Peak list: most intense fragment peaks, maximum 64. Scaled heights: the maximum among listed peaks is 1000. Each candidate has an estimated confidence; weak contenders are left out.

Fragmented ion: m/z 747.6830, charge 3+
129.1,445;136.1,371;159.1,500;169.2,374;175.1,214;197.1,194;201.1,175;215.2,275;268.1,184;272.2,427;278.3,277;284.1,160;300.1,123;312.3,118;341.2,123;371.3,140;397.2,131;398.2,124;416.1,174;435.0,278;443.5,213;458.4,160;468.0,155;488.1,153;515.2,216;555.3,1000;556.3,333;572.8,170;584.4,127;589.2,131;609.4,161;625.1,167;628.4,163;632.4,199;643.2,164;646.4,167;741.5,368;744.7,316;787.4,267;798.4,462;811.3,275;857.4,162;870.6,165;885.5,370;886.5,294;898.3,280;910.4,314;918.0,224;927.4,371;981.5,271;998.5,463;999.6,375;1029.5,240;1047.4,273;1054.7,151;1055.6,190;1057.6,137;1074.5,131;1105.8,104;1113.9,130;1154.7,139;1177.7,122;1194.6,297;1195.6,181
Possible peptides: {"MHFVHC[Dioxidation]FLPVAEGWPGEPR": "85%"}
Mods: dioxidation on C6; Mass error: -1.1 ppm; Explained intensity: 49%; Backbone bonds with an ion: 14 of 18; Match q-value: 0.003; Protein match: Unconventional myosin-XVIIIa (Myo18a, Q9JMH9); Protein positions: 1037-1055; Precursor neutral mass: 2240.027 Da
Labelled peaks: {"175.1": "y(1)", "272.2": "y(2)", "201.1": "y(3)^2", "458.4": "y(4)", "555.3": "y(5)", "278.3": "y(5)^2", "741.5": "y(6)", "371.3": "y(6)^2", "798.4": "y(7)", "927.4": "y(8)", "998.5": "y(9)", "1194.6": "y(11)", "1055.6": "y(18)^2", "416.1": "b(3)", "515.2": "b(4)", "1047.4": "b(8)", "572.8": "b(9)^2", "910.4": "y(8)-NH3", "981.5": "y(9)-NH3", "1029.5": "b(8)-H2O", "159.1": "imm W", "556.3": "y(5) isotope", "999.6": "y(9) isotope", "1195.6": "y(11) isotope"}

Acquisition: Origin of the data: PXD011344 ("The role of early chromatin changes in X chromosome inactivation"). The sample analysed here came from Mus musculus. The peptides come from proteins digested with trypsin. Peptides were fragmented with HCD and the spectra were recorded on Orbitrap Fusion. MS2 resolution: low (0.5 m/z tolerance).